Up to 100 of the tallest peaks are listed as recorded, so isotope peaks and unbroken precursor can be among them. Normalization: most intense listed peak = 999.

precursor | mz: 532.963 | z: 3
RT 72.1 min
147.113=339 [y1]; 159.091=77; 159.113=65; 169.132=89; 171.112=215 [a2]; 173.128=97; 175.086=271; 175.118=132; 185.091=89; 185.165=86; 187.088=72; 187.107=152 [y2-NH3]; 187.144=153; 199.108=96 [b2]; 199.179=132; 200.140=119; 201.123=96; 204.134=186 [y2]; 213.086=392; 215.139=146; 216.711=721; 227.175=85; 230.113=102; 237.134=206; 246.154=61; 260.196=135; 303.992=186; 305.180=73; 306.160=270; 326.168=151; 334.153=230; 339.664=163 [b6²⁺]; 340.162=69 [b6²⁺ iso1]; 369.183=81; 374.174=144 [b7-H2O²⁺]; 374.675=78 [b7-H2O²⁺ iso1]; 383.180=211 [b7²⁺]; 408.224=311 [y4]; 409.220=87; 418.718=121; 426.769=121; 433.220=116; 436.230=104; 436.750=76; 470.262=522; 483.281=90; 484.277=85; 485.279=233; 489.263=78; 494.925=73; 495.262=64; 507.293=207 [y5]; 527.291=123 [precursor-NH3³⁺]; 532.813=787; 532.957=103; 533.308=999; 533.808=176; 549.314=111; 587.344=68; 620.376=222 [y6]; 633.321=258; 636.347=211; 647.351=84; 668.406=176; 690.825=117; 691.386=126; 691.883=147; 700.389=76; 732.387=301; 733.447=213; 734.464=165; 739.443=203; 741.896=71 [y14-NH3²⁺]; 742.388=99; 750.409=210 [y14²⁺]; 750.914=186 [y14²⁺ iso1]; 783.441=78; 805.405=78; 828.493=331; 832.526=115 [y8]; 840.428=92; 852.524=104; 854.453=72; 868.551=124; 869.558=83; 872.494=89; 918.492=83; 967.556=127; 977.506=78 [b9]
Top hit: PTQVDHSVLLVGFGK, probability 0.99
PTMs: none | Intensity explained: 21% | Backbone bonds with an ion: 9 of 14 | Species: Bos taurus | Measured neutral mass: 1595.867 Da | Residues whose order the peaks leave open: Q3-H6, V8-L9, G12-F13

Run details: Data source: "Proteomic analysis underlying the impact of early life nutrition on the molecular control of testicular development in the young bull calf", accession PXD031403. organism=Bos taurus. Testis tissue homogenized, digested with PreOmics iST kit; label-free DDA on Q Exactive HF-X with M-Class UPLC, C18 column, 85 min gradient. Protein cleavage by trypsin. The fragments were produced by HCD.